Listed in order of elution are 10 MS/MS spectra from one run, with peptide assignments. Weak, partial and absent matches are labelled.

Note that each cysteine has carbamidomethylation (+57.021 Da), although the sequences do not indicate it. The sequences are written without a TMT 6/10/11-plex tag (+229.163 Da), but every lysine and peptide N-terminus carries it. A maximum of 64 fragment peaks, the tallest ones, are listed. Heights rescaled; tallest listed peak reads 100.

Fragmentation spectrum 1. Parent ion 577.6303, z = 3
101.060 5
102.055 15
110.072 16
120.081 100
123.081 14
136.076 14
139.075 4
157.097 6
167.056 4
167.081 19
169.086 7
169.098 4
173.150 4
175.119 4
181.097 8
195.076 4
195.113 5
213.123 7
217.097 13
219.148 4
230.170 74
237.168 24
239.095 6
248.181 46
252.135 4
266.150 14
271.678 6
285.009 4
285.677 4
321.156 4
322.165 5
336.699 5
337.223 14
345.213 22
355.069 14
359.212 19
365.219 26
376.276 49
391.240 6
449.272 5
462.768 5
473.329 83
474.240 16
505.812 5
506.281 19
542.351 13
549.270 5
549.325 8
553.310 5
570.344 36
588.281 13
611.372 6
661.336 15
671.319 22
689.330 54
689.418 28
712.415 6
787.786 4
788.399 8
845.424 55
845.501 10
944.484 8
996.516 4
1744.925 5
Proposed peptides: {"EDGGTVGVFS[+79.9663]PK": 0.99}
Modified residues: phosphorylation on S10; Elemental formula: C68[13C]8H122N15[15N]2O26P; Mass error: -0.2 ppm; Bond coverage: 9 of 11; Species: Mus musculus; Measured neutral mass: 1729.869 Da
Matched peaks:
101.060 5 ?
102.055 15 imm(E)
110.072 16 ?
120.081 100 imm(F)
123.081 14 ?
136.076 14 ?
139.075 4 ?
157.097 6 int. VG
167.056 4 ?
167.081 19 ?
169.086 7 ?
169.098 4 ?
173.150 4 ?
175.119 4 ?
181.097 8 ?
195.076 4 ?
195.113 5 ?
213.123 7 ?
217.097 13 ?
219.148 4 ?
230.170 74 whole tag
237.168 24 y2(2+)
239.095 6 ?
248.181 46 ?
252.135 4 ?
266.150 14 ?
271.678 6 y3-H3PO4(2+)
285.009 4 ?
285.677 4 ?
321.156 4 ?
322.165 5 ?
336.699 5 ?
337.223 14 ?
345.213 22 y4-H3PO4(2+)
355.069 14 ?
359.212 19 b1
365.219 26 ?
376.276 49 y1
391.240 6 ?
449.272 5 ?
462.768 5 ?
473.329 83 y2
474.240 16 b2
505.812 5 ?
506.281 19 ?
542.351 13 y3-H3PO4
549.270 5 ?
549.325 8 ?
553.310 5 ?
570.344 36 ?
588.281 13 b4
611.372 6 ?
661.336 15 a5
671.319 22 b5-H2O
689.330 54 b5
689.418 28 y4-H3PO4
712.415 6 ?
787.786 4 ?
788.399 8 b6
845.424 55 b7
845.501 10 y6-H3PO4
944.484 8 b8
996.516 4 ?
1744.925 5 ?

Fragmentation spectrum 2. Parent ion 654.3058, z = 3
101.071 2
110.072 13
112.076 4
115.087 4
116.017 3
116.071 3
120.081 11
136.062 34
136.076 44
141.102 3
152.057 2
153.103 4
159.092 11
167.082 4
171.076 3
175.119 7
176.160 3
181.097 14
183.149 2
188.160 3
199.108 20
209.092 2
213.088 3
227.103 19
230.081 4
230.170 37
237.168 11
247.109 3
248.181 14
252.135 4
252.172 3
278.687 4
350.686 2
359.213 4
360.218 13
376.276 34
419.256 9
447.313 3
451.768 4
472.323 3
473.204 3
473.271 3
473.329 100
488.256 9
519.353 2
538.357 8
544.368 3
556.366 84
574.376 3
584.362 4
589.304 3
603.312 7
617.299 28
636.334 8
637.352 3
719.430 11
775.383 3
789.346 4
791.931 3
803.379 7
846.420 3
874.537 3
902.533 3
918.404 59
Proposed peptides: {"EEEWDPEYT[+79.9663]PK": 0.99}
Modified residues: phosphorylation on T9; Elemental formula: C80[13C]8H128N15[15N]2O31P; Mass error: +2.4 ppm; Bond coverage: 7 of 10; Measured neutral mass: 1959.896 Da
Matched peaks:
101.071 2 ?
110.072 13 ?
112.076 4 ?
115.087 4 ?
116.017 3 ?
116.071 3 ?
120.081 11 ?
136.062 34 ?
136.076 44 imm(Y)
141.102 3 ?
152.057 2 ?
153.103 4 ?
159.092 11 imm(W)
167.082 4 ?
171.076 3 ?
175.119 7 ?
176.160 3 ?
181.097 14 ?
183.149 2 ?
188.160 3 ?
199.108 20 int. PE-CO
209.092 2 int. PE-H2O
213.088 3 int. DP
227.103 19 int. PE
230.081 4 ?
230.170 37 whole tag
237.168 11 y2(2+)
247.109 3 ?
248.181 14 ?
252.135 4 ?
252.172 3 ?
278.687 4 y3-H3PO4(2+)
350.686 2 ?
359.213 4 b1
360.218 13 y4-H3PO4(2+)
376.276 34 y1
419.256 9 ?
447.313 3 ?
451.768 4 ?
472.323 3 ?
473.204 3 ?
473.271 3 y6-H3PO4(2+)
473.329 100 y2
488.256 9 b2
519.353 2 ?
538.357 8 ?
544.368 3 ?
556.366 84 y3-H3PO4
574.376 3 ?
584.362 4 ?
589.304 3 a3
603.312 7 ?
617.299 28 b3
636.334 8 y3-H2O
637.352 3 ?
719.430 11 y4-H3PO4
775.383 3 a4
789.346 4 ?
791.931 3 ?
803.379 7 b4
846.420 3 ?
874.537 3 ?
902.533 3 ?
918.404 59 b5

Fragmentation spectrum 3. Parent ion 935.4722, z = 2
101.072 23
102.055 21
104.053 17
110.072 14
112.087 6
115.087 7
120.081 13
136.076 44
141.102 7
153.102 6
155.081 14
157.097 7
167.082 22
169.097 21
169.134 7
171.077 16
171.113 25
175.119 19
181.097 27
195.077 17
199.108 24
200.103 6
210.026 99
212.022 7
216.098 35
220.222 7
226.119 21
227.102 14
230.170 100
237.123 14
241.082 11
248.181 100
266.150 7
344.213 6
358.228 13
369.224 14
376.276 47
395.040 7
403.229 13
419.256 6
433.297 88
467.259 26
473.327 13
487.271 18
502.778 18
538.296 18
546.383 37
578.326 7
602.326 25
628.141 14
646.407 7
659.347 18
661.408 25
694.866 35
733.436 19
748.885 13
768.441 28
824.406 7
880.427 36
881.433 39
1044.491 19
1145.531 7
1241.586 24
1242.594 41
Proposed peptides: {"QLDRCSSS[+79.9663]GPPK": 0.35, "QLDRCS[+79.9663]SSGPPK": 0.30, "QLDRCSS[+79.9663]SGPPK": 0.20}
Species: Mus musculus; Measured neutral mass: 1868.930 Da
Matched peaks for the first candidate:
101.072 23 imm(Q)
102.055 21 ?
104.053 17 ?
110.072 14 ?
112.087 6 imm(R-NH3)
115.087 7 ?
120.081 13 ?
136.076 44 ?
141.102 7 ?
153.102 6 ?
155.081 14 ?
157.097 7 ?
167.082 22 ?
169.097 21 ?
169.134 7 ?
171.077 16 ?
171.113 25 ?
175.119 19 ?
181.097 27 ?
195.077 17 ?
199.108 24 ?
200.103 6 ?
210.026 99 ?
212.022 7 ?
216.098 35 ?
220.222 7 ?
226.119 21 ?
227.102 14 ?
230.170 100 whole tag
237.123 14 ?
241.082 11 ?
248.181 100 ?
266.150 7 ?
344.213 6 ?
358.228 13 b1
369.224 14 ?
376.276 47 y1
395.040 7 ?
403.229 13 ?
419.256 6 ?
433.297 88 ?
467.259 26 ?
473.327 13 y2
487.271 18 ?
502.778 18 ?
538.296 18 ?
546.383 37 ?
578.326 7 ?
602.326 25 ?
628.141 14 ?
646.407 7 ?
659.347 18 ?
661.408 25 ?
694.866 35 ?
733.436 19 ?
748.885 13 ?
768.441 28 ?
824.406 7 ?
880.427 36 ?
881.433 39 y6
1044.491 19 ?
1145.531 7 ?
1241.586 24 ?
1242.594 41 ?

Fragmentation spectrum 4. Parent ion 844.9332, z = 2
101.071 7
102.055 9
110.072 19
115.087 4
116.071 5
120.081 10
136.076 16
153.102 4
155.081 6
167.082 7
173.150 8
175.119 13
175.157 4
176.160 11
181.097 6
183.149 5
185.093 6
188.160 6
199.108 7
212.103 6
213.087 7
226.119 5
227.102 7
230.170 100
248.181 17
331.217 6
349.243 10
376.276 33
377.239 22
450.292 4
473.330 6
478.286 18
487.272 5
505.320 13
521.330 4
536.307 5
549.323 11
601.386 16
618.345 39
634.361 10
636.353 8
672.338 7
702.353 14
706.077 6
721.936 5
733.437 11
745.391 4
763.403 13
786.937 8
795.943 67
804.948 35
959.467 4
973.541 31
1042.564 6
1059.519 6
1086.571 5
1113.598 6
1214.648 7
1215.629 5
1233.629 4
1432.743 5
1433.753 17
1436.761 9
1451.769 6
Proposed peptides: {"FTAS[+79.9663]PLEEEK": 0.99}
Modified residues: phosphorylation on S4; Elemental formula: C67[13C]8H120N13[15N]2O26P; Mass error: +2.5 ppm; Bond coverage: 8 of 9; Species: Mus musculus; Measured neutral mass: 1687.852 Da
Matched peaks:
101.071 7 ?
102.055 9 imm(E)
110.072 19 ?
115.087 4 ?
116.071 5 ?
120.081 10 imm(F)
136.076 16 ?
153.102 4 ?
155.081 6 ?
167.082 7 ?
173.150 8 ?
175.119 13 ?
175.157 4 ?
176.160 11 ?
181.097 6 ?
183.149 5 ?
185.093 6 ?
188.160 6 ?
199.108 7 ?
212.103 6 ?
213.087 7 ?
226.119 5 ?
227.102 7 ?
230.170 100 whole tag
248.181 17 ?
331.217 6 ?
349.243 10 a1
376.276 33 y1
377.239 22 b1
450.292 4 a2
473.330 6 ?
478.286 18 b2
487.272 5 y6(2+)
505.320 13 y2
521.330 4 a3
536.307 5 ?
549.323 11 b3
601.386 16 ?
618.345 39 b4-H3PO4
634.361 10 y3
636.353 8 ?
672.338 7 ?
702.353 14 ?
706.077 6 ?
721.936 5 ?
733.437 11 ?
745.391 4 y4-H2O
763.403 13 y4
786.937 8 ?
795.943 67 prec-H3PO4(2+)
804.948 35 ?
959.467 4 ?
973.541 31 y6
1042.564 6 y7-H3PO4
1059.519 6 ?
1086.571 5 b8-H3PO4
1113.598 6 y8-H3PO4
1214.648 7 y9-H3PO4
1215.629 5 ?
1233.629 4 ?
1432.743 5 ?
1433.753 17 ?
1436.761 9 ?
1451.769 6 ?

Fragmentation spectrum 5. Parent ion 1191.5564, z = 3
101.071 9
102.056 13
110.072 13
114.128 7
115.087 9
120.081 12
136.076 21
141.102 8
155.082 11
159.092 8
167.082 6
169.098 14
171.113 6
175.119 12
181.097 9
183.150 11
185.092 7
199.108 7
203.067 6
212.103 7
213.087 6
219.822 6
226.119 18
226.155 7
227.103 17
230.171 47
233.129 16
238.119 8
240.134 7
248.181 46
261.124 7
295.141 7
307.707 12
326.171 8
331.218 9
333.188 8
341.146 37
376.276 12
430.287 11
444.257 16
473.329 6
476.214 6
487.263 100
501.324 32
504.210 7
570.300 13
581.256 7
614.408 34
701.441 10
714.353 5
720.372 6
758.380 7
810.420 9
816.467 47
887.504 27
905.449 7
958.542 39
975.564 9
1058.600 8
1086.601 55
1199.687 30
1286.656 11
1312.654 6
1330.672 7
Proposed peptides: {"TVAISDAAQLPQDYCTT[+79.9663]PGGTLFSTT[+79.9663]PGGTR": 0.55, "TVAISDAAQLPQDY[+79.9663]CTTPGGTLFSTT[+79.9663]PGGTR": 0.25, "TVAISDAAQLPQDYCT[+79.9663]TPGGTLFSTT[+79.9663]PGGTR": 0.15}
Species: Mus musculus; Measured neutral mass: 3571.647 Da
Matched peaks for the first candidate:
101.071 9 imm(Q)
102.056 13 ?
110.072 13 ?
114.128 7 ?
115.087 9 ?
120.081 12 imm(F)
136.076 21 imm(Y)
141.102 8 ?
155.082 11 int. PG
159.092 8 ?
167.082 6 ?
169.098 14 ?
171.113 6 int. VA
175.119 12 y1
181.097 9 ?
183.150 11 ?
185.092 7 ?
199.108 7 ?
203.067 6 int. SD
212.103 7 int. PGG
213.087 6 ?
219.822 6 ?
226.119 18 int. PQ
226.155 7 ?
227.103 17 ?
230.171 47 whole tag
233.129 16 ?
238.119 8 ?
240.134 7 ?
248.181 46 ?
261.124 7 ?
295.141 7 ?
307.707 12 ?
326.171 8 ?
331.218 9 b1
333.188 8 y3
341.146 37 int. PQD
376.276 12 ?
430.287 11 b2
444.257 16 ?
473.329 6 a3
476.214 6 ?
487.263 100 y5
501.324 32 b3
504.210 7 int. PQDY
570.300 13 y6-H3PO4
581.256 7 ?
614.408 34 b4
701.441 10 b5
714.353 5 ?
720.372 6 ?
758.380 7 y8-H3PO4
810.420 9 ?
816.467 47 b6
887.504 27 b7
905.449 7 y9-H3PO4
958.542 39 b8
975.564 9 ?
1058.600 8 a9
1086.601 55 b9
1199.687 30 b10
1286.656 11 ?
1312.654 6 ?
1330.672 7 y14-H3PO4

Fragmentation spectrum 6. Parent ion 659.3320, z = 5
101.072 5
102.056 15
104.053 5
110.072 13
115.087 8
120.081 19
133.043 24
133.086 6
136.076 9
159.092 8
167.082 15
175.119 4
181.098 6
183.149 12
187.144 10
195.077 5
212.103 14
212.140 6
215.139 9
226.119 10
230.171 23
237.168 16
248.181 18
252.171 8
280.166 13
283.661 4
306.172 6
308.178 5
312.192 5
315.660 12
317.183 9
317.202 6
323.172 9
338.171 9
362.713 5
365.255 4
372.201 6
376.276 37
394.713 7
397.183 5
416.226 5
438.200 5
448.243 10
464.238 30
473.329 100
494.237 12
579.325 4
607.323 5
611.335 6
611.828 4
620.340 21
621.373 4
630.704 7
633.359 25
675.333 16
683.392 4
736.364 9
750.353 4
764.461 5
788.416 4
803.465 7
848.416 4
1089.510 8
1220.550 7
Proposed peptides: {"SM[+15.9949]PNLGDEMLS[+79.9663]PITLEPPQNGLCPK": 0.85, "SM[+15.9949]PNLGDEMLSPIT[+79.9663]LEPPQNGLCPK": 0.05}
Modified residues: oxidation on M2 and phosphorylation on S11; Elemental formula: C133[13C]8H233N32[15N]2O47PS3; Mass error: +7.3 ppm; Bond coverage: 11 of 24; Species: Mus musculus; Measured neutral mass: 3291.624 Da
Matched peaks for the first candidate:
101.072 5 imm(Q)
102.056 15 imm(E)
104.053 5 imm(M)
110.072 13 ?
115.087 8 ?
120.081 19 ?
133.043 24 imm(C(cam))
133.086 6 ?
136.076 9 ?
159.092 8 ?
167.082 15 ?
175.119 4 ?
181.098 6 ?
183.149 12 ?
187.144 10 int. IT-CO
195.077 5 ?
212.103 14 int. PN
212.140 6 ?
215.139 9 int. IT
226.119 10 int. PQ
230.171 23 whole tag
237.168 16 y2(2+)
248.181 18 ?
252.171 8 ?
280.166 13 ?
283.661 4 ?
306.172 6 ?
308.178 5 ?
312.192 5 int. PIT
315.660 12 ?
317.183 9 y3(2+)
317.202 6 b1
323.172 9 int. PPQ
338.171 9 ?
362.713 5 ?
365.255 4 ?
372.201 6 ?
376.276 37 y1
394.713 7 ?
397.183 5 int. PQNG
416.226 5 ?
438.200 5 ?
448.243 10 ?
464.238 30 b2
473.329 100 y2
494.237 12 int. PPQNG
579.325 4 ?
607.323 5 int. PPQNGL
611.335 6 b4-CH4SO
611.828 4 y9-NH3(2+)
620.340 21 y9(2+)
621.373 4 ?
630.704 7 ?
633.359 25 y3
675.333 16 b4
683.392 4 ?
736.364 9 ?
750.353 4 ?
764.461 5 ?
788.416 4 b5
803.465 7 y5
848.416 4 ?
1089.510 8 b8
1220.550 7 b9

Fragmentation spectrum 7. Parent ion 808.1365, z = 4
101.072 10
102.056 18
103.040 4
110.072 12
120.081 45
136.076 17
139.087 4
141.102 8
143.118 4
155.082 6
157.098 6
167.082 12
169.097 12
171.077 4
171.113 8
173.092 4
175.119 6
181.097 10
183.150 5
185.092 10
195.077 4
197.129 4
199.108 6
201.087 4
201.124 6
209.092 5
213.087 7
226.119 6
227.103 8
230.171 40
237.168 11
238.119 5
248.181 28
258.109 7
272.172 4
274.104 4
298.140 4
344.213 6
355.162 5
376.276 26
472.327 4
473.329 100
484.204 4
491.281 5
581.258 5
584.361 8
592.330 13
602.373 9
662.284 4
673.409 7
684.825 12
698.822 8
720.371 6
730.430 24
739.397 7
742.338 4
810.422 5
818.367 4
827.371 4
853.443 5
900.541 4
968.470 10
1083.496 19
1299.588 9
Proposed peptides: {"NFTFNDDFS[+79.9663]PSSTSSADLSGLGAEPK": 0.95}
Modified residues: phosphorylation on S9; Elemental formula: C132[13C]8H212N31[15N]2O52P; Mass error: +8.1 ppm; Bond coverage: 13 of 25; Species: Mus musculus; Measured neutral mass: 3228.517 Da
Matched peaks:
101.072 10 ?
102.056 18 imm(E)
103.040 4 ?
110.072 12 ?
120.081 45 imm(F)
136.076 17 ?
139.087 4 ?
141.102 8 ?
143.118 4 int. GL-CO
155.082 6 ?
157.098 6 int. PS-CO
167.082 12 int. PS-H2O
169.097 12 ?
171.077 4 ?
171.113 8 int. GL
173.092 4 int. AE-CO
175.119 6 ?
181.097 10 ?
183.150 5 ?
185.092 10 int. PS
195.077 4 ?
197.129 4 ?
199.108 6 int. EP-CO
201.087 4 int. AE
201.124 6 int. LS
209.092 5 int. EP-H2O
213.087 7 ?
226.119 6 ?
227.103 8 int. EP
230.171 40 whole tag
237.168 11 y2(2+)
238.119 5 ?
248.181 28 ?
258.109 7 int. GAE
272.172 4 ?
274.104 4 int. SAD
298.140 4 int. AEP
344.213 6 b1
355.162 5 int. GAEP
376.276 26 y1
472.327 4 ?
473.329 100 y2
484.204 4 ?
491.281 5 b2
581.258 5 ?
584.361 8 y3-H2O
592.330 13 b3
602.373 9 y3
662.284 4 ?
673.409 7 y4
684.825 12 ?
698.822 8 ?
720.371 6 ?
730.430 24 y5
739.397 7 b4
742.338 4 ?
810.422 5 ?
818.367 4 ?
827.371 4 ?
853.443 5 b5
900.541 4 y7
968.470 10 b6
1083.496 19 b7
1299.588 9 b9-H3PO4

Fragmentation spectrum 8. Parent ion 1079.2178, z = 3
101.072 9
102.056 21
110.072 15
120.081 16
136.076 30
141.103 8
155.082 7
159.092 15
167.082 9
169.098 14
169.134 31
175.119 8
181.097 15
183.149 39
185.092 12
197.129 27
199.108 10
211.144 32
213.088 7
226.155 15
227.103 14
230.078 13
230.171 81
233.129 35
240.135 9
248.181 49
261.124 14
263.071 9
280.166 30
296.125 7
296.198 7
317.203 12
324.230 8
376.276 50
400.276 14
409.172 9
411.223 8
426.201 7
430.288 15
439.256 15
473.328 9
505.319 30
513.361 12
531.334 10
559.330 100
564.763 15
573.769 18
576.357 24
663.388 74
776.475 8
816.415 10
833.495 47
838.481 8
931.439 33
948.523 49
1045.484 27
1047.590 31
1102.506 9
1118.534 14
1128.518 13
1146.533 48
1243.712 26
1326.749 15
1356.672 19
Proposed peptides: {"SLEPCDNTPIIDNIT[+79.9663]PVVDGISAEK": 0.99}
Modified residues: phosphorylation on T15; Elemental formula: C131[13C]8H230N31[15N]2O50PS; Mass error: +5.5 ppm; Bond coverage: 17 of 24; Measured neutral mass: 3234.632 Da
Matched peaks:
101.072 9 ?
102.056 21 imm(E)
110.072 15 ?
120.081 16 ?
136.076 30 ?
141.103 8 ?
155.082 7 ?
159.092 15 ?
167.082 9 ?
169.098 14 ?
169.134 31 int. PV-CO
175.119 8 ?
181.097 15 int. TP-H2O
183.149 39 int. PI-CO
185.092 12 ?
197.129 27 int. PV
199.108 10 int. TP
211.144 32 int. PI
213.088 7 ?
226.155 15 ?
227.103 14 int. EP
230.078 13 int. DN
230.171 81 whole tag
233.129 35 ?
240.135 9 ?
248.181 49 ?
261.124 14 ?
263.071 9 ?
280.166 30 y3-NH3(2+)
296.125 7 ?
296.198 7 int. PVV
317.203 12 b1
324.230 8 int. PII
376.276 50 y1
400.276 14 ?
409.172 9 ?
411.223 8 int. PVVD
426.201 7 ?
430.288 15 b2
439.256 15 int. PIID
473.328 9 ?
505.319 30 y2
513.361 12 ?
531.334 10 a3
559.330 100 b3
564.763 15 ?
573.769 18 ?
576.357 24 y3
663.388 74 y4
776.475 8 y5
816.415 10 b5
833.495 47 y6
838.481 8 ?
931.439 33 b6
948.523 49 y7
1045.484 27 b7
1047.590 31 y8
1102.506 9 ?
1118.534 14 a8
1128.518 13 b8-H2O
1146.533 48 b8
1243.712 26 y10
1326.749 15 y11-H3PO4
1356.672 19 b10

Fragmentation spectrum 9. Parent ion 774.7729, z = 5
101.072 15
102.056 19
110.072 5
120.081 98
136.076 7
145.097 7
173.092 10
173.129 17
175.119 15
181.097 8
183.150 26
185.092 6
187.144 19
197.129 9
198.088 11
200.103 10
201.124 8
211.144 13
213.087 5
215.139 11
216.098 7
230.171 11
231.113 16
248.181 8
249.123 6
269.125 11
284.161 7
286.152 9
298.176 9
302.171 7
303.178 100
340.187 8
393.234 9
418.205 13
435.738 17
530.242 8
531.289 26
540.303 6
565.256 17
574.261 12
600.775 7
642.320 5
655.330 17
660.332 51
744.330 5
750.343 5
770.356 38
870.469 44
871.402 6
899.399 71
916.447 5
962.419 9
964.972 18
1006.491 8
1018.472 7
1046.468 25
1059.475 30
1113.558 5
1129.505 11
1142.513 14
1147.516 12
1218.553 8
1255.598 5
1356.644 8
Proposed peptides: {"YFDDEFTAQSITIT[+79.9663]PPDRYDSLDPLELDQR": 0.95}
Modified residues: phosphorylation on T14; Elemental formula: C166[13C]4H255N39[15N]O61P; Mass error: +9.2 ppm; Bond coverage: 16 of 29; Species: Mus musculus; Measured neutral mass: 3868.828 Da
Matched peaks:
101.072 15 imm(Q)
102.056 19 imm(E)
110.072 5 ?
120.081 98 imm(F)
136.076 7 imm(Y)
145.097 7 int. TA-CO
173.092 10 int. TA
173.129 17 int. SI-CO
175.119 15 y1
181.097 8 ?
183.150 26 int. PL-CO
185.092 6 int. PD-CO
187.144 19 int. IT-CO
197.129 9 int. IT-H2O
198.088 11 int. QS-H2O
200.103 10 int. AQ
201.124 8 int. SI
211.144 13 int. PL
213.087 5 int. PD
215.139 11 int. IT
216.098 7 int. QS
230.171 11 whole tag
231.113 16 int. FT-H2O
248.181 8 ?
249.123 6 int. FT
269.125 11 ?
284.161 7 int. SIT-H2O
286.152 9 y2-NH3
298.176 9 ?
302.171 7 int. SIT
303.178 100 y2
340.187 8 int. PLE
393.234 9 b1
418.205 13 y3
435.738 17 y7(2+)
530.242 8 ?
531.289 26 y4
540.303 6 b2
565.256 17 ?
574.261 12 ?
600.775 7 ?
642.320 5 y5-H2O
655.330 17 b3
660.332 51 y5
744.330 5 int. PPDRYD
750.343 5 ?
770.356 38 b4
870.469 44 y7
871.402 6 a5
899.399 71 b5
916.447 5 y15(2+)
962.419 9 ?
964.972 18 y16(2+)
1006.491 8 y17-H3PO4(2+)
1018.472 7 a6
1046.468 25 b6
1059.475 30 ?
1113.558 5 y19-H3PO4(2+)
1129.505 11 b7-H2O
1142.513 14 ?
1147.516 12 b7
1218.553 8 b8
1255.598 5 ?
1356.644 8 ?

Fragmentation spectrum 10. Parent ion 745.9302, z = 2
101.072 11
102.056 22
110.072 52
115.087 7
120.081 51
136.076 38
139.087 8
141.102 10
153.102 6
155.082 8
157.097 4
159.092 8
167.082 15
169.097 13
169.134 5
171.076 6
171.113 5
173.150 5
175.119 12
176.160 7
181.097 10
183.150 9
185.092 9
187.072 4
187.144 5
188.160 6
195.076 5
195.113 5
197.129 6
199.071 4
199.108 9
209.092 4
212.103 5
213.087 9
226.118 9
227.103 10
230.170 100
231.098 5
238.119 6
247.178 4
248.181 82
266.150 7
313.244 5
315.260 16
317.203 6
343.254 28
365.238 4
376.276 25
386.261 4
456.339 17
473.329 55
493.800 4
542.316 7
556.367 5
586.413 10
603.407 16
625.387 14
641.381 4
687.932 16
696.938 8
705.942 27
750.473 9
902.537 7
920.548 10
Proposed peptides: {"ILFFST[+79.9663]PK": 0.90, "ILFFS[+79.9663]TPK": 0.05}
Modified residues: phosphorylation on T6; Elemental formula: C64[13C]8H114N11[15N]2O18P; Mass error: +7.2 ppm; Bond coverage: 6 of 7; Species: Mus musculus; Measured neutral mass: 1489.846 Da
Matched peaks for the first candidate:
101.072 11 ?
102.056 22 ?
110.072 52 ?
115.087 7 ?
120.081 51 imm(F)
136.076 38 ?
139.087 8 ?
141.102 10 ?
153.102 6 ?
155.082 8 ?
157.097 4 ?
159.092 8 ?
167.082 15 ?
169.097 13 ?
169.134 5 ?
171.076 6 ?
171.113 5 ?
173.150 5 ?
175.119 12 ?
176.160 7 ?
181.097 10 ?
183.150 9 ?
185.092 9 ?
187.072 4 ?
187.144 5 ?
188.160 6 ?
195.076 5 ?
195.113 5 ?
197.129 6 ?
199.071 4 ?
199.108 9 ?
209.092 4 ?
212.103 5 ?
213.087 9 ?
226.118 9 ?
227.103 10 ?
230.170 100 whole tag
231.098 5 ?
238.119 6 ?
247.178 4 ?
248.181 82 ?
266.150 7 ?
313.244 5 ?
315.260 16 a1
317.203 6 ?
343.254 28 b1
365.238 4 ?
376.276 25 y1
386.261 4 ?
456.339 17 b2
473.329 55 y2
493.800 4 ?
542.316 7 ?
556.367 5 y3-H3PO4
586.413 10 ?
603.407 16 b3
625.387 14 ?
641.381 4 ?
687.932 16 ?
696.938 8 prec-H3PO4(2+)
705.942 27 ?
750.473 9 b4
902.537 7 ?
920.548 10 b6-H3PO4

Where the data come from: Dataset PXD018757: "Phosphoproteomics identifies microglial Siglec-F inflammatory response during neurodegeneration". Species sampled: Mus musculus. Recorded for this sample: method: TMT labelled, phosphopeptide enrichment, LC-MS/MS. Peptides were generated by digestion with trypsin. Fragmentation was carried out by HCD.